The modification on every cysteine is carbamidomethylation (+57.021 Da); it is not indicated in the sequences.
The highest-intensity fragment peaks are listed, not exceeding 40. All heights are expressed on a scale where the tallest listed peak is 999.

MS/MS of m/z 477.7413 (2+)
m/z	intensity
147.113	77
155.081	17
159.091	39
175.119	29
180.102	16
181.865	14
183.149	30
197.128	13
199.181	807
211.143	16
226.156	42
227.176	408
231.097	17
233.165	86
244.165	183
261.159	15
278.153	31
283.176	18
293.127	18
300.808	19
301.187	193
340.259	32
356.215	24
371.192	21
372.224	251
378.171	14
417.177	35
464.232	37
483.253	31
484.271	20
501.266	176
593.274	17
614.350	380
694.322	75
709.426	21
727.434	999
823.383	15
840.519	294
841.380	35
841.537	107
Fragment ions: {"233.165": "a(2)", "147.113": "y(1)", "694.322": "y(5)", "159.091": "imm W", "464.232": "y(3)", "278.153": "y(2)", "593.274": "y(4)", "823.383": "y(6)-H2O", "261.159": "b(2)"}
Rank 1: IFTEWMK - 90%
Modifications: none | Chemical formula: C46H67N9O11S | Error: -0.0 ppm | Matched intensity: 8% | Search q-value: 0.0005 | From protein: Propionate--CoA ligase (Acss2, A0A8I6GJ11) | Location: 105-111 | Protein's organism: Rattus norvegicus | Precursor neutral mass: 953.468 Da

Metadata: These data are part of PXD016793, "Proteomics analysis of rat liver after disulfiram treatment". The sample was taken from Rattus norvegicus. Sample conditions: strain: Sprague-Dawley; material: liver; treatment: none (standard diet alone); dose: 0 mg/kg body weight; medium: standard diet; time: 12 weeks. For digestion, trypsin was used. Spectra were acquired by HCD fragmentation; the instrument was Q Exactive.